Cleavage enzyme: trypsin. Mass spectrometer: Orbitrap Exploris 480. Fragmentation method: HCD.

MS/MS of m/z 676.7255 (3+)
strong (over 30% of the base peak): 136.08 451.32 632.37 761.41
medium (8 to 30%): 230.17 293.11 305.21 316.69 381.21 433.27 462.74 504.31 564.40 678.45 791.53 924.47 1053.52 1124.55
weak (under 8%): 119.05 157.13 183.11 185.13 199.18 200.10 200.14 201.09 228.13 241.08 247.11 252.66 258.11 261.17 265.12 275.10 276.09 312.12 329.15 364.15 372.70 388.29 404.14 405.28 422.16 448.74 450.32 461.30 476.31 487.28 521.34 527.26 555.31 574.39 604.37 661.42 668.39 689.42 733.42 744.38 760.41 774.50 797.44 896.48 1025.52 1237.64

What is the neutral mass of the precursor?
2027.155 Da. Working: subtract the proton mass 1.00728 from the m/z, then multiply by 3.

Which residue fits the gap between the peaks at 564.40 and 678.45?
The residue mass of asparagine (N) is 114.04, which matches the gap of 114.05.

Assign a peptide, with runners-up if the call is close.
* (+304.21)-QAQEYEALLNIK(+304.21)	99%

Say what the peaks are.
136.08 [imm(Y)]; 157.13 [internal-AL-28]; 185.13 [internal-AL]; 200.10 [internal-AQ]; 200.14 [internal-LN-28]; 201.09 [internal-EA]; 228.13 [internal-LN]; 258.11 [internal-QE]; 265.12 [internal-EY-28]; 275.10 [internal-EY-18]; 293.11 [internal-EY]; 305.21 [whole tag]; 329.15 [internal-AQE]; 364.15 [internal-YEA]; 404.14 [internal-EYE-18]; 405.28 [a1]; 422.16 [internal-EYE]; 433.27 [b1]; 451.32 [y1]; 476.31 [a2]; 487.28 [b2-17]; 504.31 [b2]; 564.40 [y2]; 604.37 [a3]; 632.37 [b3]; 661.42 [y3-17]; 678.45 [y3]; 733.42 [a4]; 744.38 [b4-17]; 761.41 [b4]; 774.50 [y4-17]; 791.53 [y4]; 896.48 [a5]; 924.47 [b5]; 1025.52 [a6]; 1053.52 [b6]; 1124.55 [b7]; 1237.64 [b8]

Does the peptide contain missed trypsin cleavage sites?
There are none.

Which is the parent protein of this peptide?
Keratin, type I cytoskeletal 18 (KRT18, P05783), residues 359 to 370.

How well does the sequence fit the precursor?
The theoretical value, m/z 676.7256, yields a relative error of -0.1 ppm.

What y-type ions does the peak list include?
y1, y2, y3 and y4.